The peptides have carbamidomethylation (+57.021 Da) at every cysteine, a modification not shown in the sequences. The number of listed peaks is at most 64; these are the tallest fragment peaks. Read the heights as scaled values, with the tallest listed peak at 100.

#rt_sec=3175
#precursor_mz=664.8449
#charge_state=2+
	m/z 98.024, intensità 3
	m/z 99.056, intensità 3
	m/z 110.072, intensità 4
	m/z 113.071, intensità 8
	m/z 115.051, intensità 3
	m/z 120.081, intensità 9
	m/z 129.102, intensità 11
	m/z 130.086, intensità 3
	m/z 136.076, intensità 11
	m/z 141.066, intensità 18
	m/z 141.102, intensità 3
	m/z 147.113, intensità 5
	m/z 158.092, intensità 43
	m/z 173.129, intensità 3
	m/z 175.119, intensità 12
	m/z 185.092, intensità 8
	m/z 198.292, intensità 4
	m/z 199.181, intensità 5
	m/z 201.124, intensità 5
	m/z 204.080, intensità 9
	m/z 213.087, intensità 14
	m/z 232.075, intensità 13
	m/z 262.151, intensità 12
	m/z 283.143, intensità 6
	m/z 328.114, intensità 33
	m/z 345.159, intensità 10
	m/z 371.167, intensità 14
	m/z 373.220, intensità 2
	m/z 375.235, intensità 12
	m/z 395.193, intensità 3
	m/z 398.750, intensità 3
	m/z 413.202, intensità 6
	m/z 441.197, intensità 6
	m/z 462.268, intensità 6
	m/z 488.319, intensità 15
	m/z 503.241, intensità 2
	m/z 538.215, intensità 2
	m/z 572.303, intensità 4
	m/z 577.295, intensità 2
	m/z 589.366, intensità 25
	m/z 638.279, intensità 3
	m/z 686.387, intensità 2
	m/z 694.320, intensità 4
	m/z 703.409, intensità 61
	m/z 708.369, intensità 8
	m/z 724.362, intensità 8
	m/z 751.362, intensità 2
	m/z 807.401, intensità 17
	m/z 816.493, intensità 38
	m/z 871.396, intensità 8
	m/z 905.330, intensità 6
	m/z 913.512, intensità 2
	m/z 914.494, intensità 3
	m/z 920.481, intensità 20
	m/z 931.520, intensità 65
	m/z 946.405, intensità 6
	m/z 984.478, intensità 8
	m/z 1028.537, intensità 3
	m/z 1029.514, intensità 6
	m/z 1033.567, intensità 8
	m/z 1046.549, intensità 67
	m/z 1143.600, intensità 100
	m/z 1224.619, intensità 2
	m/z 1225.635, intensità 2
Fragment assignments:
| m/z | ion |
|---|---|
| 175.119 | y1 +R |
| 262.151 | y2 +S |
| 375.235 | y3 +L |
| 488.319 | y4 +L |
| 589.366 | y5 +T |
| 703.409 | y6 +N |
| 816.493 | y7 +L |
| 931.520 | y8 +D |
| 1046.549 | y9 +D |
| 1143.600 | y10 +P |
| 572.303 | y10^2+ |
| 283.143 | b3 +NAP |
| 686.387 | y6-NH3 |
| 913.512 | y8-H2O |
| 914.494 | y8-NH3 |
| 1028.537 | y9-H2O |
| 1029.514 | y9-NH3 |
| 158.092 | a2 |
| 173.129 | int. LS-CO |
| 185.092 | int. PD-CO |
| 201.124 | int. LS |
| 213.087 | int. PD |
| 328.114 | int. PDD |
| 441.197 | int. PDDL |
Peptide call: NAPDDLNTLLSR, 99%
Modified residues: none | Theoretical neutral mass: 1327.6732 Da | Error: +1.5 ppm | Cleavages seen: 10 of 11 | Observed mass: 1327.675 Da

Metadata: The analysed material came from Schistosoma mansoni. Enzyme: trypsin.